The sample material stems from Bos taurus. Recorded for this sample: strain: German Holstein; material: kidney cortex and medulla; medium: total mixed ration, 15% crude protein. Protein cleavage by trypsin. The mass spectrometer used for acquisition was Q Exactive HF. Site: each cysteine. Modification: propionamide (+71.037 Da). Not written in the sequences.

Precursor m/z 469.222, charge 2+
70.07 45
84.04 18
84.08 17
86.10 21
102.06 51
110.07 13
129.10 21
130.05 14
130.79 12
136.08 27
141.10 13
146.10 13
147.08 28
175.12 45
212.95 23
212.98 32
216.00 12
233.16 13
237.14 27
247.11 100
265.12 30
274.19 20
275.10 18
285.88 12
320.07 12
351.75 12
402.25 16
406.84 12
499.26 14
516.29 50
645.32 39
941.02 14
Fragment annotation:
E-H2O immonium: 84.04
a1: 102.06
Y immonium: 136.08
y1: 175.12
a2: 265.12
y2: 274.19
b2-H2O: 275.10
y3: 402.25
y4-NH3: 499.26
y4: 516.29
y5: 645.32
First choice: EYENQVR
Match confidence: 99%
Modified residues: none | Matched intensity: 41% | Cleavages seen: 5 of 6 | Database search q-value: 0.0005 | From protein: SPINK5 protein (SPINK5, A6QQG1) | Organism: Bos taurus